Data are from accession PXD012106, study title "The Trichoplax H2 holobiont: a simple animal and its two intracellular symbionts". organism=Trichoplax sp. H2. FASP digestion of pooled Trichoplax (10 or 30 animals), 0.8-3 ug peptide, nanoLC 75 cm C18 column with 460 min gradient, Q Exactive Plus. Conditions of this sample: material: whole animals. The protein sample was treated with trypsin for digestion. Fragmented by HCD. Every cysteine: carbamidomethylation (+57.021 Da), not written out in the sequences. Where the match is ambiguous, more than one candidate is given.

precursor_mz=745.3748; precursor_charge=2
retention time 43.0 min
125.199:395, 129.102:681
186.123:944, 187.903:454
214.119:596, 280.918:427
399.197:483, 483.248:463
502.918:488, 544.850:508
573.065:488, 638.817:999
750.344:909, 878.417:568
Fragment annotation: 750.344 -> y7, 638.817 -> y13 2+, 214.119 -> b2 +NV, 399.197 -> b5 +GGA, 129.102 -> y1-H2O, 186.123 -> a2
Best match: NVGGANVKPCTSASK
Certainty: weak, 60%
Also possible: none
Measured neutral mass: 1488.735 Da